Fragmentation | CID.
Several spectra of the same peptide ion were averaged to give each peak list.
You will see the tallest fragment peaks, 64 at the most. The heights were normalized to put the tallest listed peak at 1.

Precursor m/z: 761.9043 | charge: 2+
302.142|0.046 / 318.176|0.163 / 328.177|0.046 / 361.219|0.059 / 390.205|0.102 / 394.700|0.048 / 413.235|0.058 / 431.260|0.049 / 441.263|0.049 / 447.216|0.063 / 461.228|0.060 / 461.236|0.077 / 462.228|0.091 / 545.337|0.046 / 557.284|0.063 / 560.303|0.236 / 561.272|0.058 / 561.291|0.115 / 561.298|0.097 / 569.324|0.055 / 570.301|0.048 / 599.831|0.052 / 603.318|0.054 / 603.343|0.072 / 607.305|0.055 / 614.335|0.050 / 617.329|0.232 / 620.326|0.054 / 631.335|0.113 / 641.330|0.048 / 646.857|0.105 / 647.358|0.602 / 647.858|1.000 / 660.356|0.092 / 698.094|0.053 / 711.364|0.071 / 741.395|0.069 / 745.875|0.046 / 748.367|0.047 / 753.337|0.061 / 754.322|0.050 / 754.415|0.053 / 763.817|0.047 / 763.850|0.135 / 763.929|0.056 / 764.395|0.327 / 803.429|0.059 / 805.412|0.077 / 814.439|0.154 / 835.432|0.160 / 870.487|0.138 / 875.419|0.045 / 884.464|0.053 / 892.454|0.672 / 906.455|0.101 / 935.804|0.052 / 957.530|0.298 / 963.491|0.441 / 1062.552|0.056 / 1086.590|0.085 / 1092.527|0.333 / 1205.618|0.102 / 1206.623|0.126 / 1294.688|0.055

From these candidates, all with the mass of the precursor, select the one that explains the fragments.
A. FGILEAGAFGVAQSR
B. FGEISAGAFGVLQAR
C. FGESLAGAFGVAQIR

A.

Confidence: confident
Peaks accounted for: 318.176 b3 | 390.205 y3 | 413.235 internal GILE | 431.260 b4 | 461.236 y4 | 560.303 b5 | 561.298 b5 M+1 | 603.318 y12(2+) | 603.343 a6 | 617.329 y6 | 631.335 b6 | 741.395 b8-H2O | 764.395 y7 | 835.432 y8 | 875.419 y9-NH3 | 892.454 y9 | 906.455 b9 | 963.491 b10 | 1062.552 b11 | 1092.527 y11 | 1205.618 y12 | 1206.623 y12 M+1